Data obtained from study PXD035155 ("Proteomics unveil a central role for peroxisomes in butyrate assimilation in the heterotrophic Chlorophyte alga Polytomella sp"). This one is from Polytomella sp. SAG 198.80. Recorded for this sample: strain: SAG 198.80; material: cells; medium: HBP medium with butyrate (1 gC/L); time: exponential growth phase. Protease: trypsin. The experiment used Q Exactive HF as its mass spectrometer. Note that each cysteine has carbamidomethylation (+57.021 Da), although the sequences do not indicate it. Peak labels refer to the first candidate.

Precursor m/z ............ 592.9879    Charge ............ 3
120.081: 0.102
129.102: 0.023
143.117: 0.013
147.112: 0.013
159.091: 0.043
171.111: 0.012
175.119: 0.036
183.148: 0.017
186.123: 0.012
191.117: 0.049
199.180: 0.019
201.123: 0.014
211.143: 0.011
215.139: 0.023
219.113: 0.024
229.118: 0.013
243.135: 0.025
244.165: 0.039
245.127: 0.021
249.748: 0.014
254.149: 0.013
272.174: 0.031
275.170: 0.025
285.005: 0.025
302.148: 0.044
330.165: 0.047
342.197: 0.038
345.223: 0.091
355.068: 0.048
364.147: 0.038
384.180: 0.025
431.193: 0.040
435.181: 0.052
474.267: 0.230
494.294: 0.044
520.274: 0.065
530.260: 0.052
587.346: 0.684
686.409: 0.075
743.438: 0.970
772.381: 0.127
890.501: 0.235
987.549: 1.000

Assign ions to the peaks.
m/z 175.119: y1 +R
m/z 345.223: y3 +VA
m/z 474.267: y4 +E
m/z 587.346: y5 +L
m/z 686.409: y6 +V
m/z 743.438: y7 +G
m/z 890.501: y8 +F
m/z 987.549: y9 +P
m/z 494.294: y9^2
m/z 219.113: b2 +AF
m/z 435.181: b4 +TD
m/z 302.148: b3-18
m/z 530.260: b5-18
m/z 772.381: b7-18
m/z 191.117: a2
m/z 143.117: internal-VA-28
m/z 171.111: internal-VA
m/z 201.123: internal-DL-28
m/z 215.139: internal-LE-28
m/z 229.118: internal-DL
m/z 243.135: internal-LE
m/z 245.127: internal-PF
m/z 330.165: internal-TDL
m/z 364.147: internal-FTD
m/z 431.193: internal-EPFG
m/z 120.081: imm(F)

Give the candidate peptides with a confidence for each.
AFTDLLEPFGVLEVAR (secure)

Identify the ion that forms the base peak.
m/z 987.549 is due to y9, that is, the last 9 residues (PFGVLEVAR), charge 1+.

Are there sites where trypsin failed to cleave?
None were missed.